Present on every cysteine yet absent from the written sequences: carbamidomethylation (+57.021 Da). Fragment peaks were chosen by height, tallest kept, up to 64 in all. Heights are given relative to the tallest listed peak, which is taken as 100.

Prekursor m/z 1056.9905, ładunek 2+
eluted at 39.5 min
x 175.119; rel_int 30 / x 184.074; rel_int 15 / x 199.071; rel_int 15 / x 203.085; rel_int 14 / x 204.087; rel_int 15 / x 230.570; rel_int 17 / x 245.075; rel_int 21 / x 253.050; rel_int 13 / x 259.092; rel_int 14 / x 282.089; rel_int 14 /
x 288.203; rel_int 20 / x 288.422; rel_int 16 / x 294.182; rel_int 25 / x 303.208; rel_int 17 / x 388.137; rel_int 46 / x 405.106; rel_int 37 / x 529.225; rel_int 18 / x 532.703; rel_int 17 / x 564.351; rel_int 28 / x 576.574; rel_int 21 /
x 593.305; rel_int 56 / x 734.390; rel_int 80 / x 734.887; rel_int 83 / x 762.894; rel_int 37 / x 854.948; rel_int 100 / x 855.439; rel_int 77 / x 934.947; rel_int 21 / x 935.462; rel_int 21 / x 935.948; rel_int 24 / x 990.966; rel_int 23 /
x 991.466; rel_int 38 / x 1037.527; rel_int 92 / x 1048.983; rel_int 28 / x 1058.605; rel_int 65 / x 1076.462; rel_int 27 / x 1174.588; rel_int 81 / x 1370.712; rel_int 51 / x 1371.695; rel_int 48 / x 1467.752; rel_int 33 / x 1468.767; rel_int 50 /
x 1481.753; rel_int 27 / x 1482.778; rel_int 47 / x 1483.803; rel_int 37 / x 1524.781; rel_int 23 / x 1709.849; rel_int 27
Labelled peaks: y1 175.119; y2 288.203; y4 564.351; y9 1037.527; y10 1174.588; y12 1370.712; y13 1467.752; y13^2 734.390; y14 1524.781; y14^2 762.894; y16^2 854.948; y17^2 934.947; b2 245.075; b3 405.106; b10 1076.462; y18-NH3^2 990.966; internal EE 259.092; internal PPV 294.182; y13^2 isotope 734.887; y18-NH3^2 isotope 991.466; y13 isotope 1468.767
Shortlist:
1) DECPSGPPVHGASEEYLLR	0.99
Mods: only the fixed ones
Calculated monoisotopic mass: 2111.9582 Da
Precursor mass error: +3.9 ppm
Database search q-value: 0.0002
Order taken from the database: D1-E2, P4-S5, P8-V9, G11-E15, Y16-L17

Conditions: The proteins underwent trypsin digestion. Precursor fragmentation: HCD.